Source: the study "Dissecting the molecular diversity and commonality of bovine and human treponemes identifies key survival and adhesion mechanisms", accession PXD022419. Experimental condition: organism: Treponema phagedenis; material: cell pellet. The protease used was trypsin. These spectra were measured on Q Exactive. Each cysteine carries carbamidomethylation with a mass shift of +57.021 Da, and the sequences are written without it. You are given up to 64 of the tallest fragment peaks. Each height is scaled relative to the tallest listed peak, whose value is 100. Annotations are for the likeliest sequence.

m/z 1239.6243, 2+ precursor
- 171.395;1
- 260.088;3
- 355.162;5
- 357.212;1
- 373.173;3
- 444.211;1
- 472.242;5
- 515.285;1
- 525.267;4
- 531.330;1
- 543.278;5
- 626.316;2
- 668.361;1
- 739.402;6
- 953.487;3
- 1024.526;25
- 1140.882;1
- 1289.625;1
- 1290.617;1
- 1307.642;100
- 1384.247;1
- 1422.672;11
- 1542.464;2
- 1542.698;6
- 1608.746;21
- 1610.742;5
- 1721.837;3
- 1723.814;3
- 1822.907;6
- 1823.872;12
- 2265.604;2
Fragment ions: 531.330 -> y5, 953.487 -> y9, 1024.526 -> y10, 1307.642 -> y13, 1422.672 -> y14, 1608.746 -> y15, 1721.837 -> y16, 260.088 -> b3, 373.173 -> b4, 472.242 -> b5, 543.278 -> b6, 1289.625 -> y13-H2O, 1290.617 -> y13-NH3, 355.162 -> b4-H2O, 525.267 -> b6-H2O, 739.402 -> b8-H2O, 515.285 -> a6, 357.212 -> GSLV internal
Putative peptide: DGSLVAITLWDPADAGYAMATLAR
Match confidence: 99%
Molecular formula: C110H172N28O35S | Matched intensity: 82% | Backbone bonds with an ion: 11 of 23 | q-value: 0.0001 | From protein: Periplasmic binding protein domain-containing protein (TPHV1_210032, A0A0B7GT29) | Location: 271-294 | Order taken from the database: D1-S3, I7-T8, P12-D14, G16-M19, A20-R24